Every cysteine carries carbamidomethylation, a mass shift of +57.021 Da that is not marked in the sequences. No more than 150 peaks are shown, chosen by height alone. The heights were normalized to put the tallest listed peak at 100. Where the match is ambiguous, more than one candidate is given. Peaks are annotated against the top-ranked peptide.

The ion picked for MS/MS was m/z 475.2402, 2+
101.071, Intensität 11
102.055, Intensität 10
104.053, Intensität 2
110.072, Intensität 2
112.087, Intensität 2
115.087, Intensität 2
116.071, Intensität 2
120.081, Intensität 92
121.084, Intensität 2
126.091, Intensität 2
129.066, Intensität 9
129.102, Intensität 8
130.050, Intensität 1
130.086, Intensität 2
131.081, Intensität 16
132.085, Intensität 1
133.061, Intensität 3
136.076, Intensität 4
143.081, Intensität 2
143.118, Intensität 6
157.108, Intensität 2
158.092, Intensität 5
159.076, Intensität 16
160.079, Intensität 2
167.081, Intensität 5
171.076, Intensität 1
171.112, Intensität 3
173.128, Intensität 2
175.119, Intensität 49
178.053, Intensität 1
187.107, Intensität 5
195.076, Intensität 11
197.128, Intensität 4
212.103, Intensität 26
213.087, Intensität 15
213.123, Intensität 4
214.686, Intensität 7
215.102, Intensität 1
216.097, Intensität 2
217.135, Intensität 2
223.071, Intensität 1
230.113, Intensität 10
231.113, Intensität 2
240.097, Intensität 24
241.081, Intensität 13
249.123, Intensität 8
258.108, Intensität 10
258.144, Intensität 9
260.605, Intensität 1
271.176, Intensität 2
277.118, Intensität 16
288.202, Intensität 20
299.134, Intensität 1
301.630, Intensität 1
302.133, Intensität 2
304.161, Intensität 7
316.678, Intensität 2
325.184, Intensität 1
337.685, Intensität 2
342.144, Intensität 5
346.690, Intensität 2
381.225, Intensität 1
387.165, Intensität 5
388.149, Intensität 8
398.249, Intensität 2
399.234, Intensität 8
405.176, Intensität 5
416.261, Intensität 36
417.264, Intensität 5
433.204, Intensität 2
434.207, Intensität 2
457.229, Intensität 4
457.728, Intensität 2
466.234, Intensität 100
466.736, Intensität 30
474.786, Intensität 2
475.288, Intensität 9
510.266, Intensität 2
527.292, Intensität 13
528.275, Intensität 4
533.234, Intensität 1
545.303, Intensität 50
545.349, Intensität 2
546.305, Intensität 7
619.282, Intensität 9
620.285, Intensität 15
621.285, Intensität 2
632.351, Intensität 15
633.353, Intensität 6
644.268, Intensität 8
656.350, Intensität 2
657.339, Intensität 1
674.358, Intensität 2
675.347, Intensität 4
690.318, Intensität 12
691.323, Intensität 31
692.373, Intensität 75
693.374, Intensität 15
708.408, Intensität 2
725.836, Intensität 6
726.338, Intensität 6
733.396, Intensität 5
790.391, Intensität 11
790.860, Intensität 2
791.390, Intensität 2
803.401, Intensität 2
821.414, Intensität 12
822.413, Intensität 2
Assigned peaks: 175.119 [y1 +R], 288.202 [y2 +L], 416.261 [y3 +Q], 545.303 [y4 +E], 692.373 [y5 +F], 346.690 [y5^2], 821.414 [y6 +E], 258.108 [b2 +QE], 405.176 [b3 +F], 157.108 [y1-H2O], 158.092 [y1-NH3], 271.176 [y2-NH3], 398.249 [y3-H2O], 399.234 [y3-NH3], 527.292 [y4-H2O], 528.275 [y4-NH3], 674.358 [y5-H2O], 675.347 [y5-NH3], 337.685 [y5-H2O^2], 803.401 [y6-H2O], 240.097 [b2-H2O], 241.081 [b2-NH3], 387.165 [b3-H2O], 388.149 [b3-NH3], 644.268 [b5-H2O], 101.071 [a1], 230.113 [a2], 466.234 [parent-H2O^2], 249.123 [int(EF-CO)], 277.118 [int(EF)], 102.055 [immonium E], 112.087 [immonium R-NH3], 120.081 [immonium F], 121.084 [immonium F M+1], 417.264 [y3 M+1], 466.736 [parent-H2O^2 M+1], 546.305 [y4 M+1], 693.374 [y5 M+1], 822.413 [y6 M+1]
Likeliest peptide: QEFEQLR
Match probability: 0.99
Formula: C41H64N12O14
Share of listed intensity explained: 65%
Bonds covered: 6 of 6
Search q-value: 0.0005
Probable second peptide in the scan: SAVAWEER [z=2] - 159.076 [b2], 258.144 [b3], 304.161 [y2], 433.204 [y3], 619.282 [y4], 690.318 [y5]

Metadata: The sample was obtained from Mus musculus. Protein digestion was performed with trypsin. Instrument of acquisition: Q Exactive HF.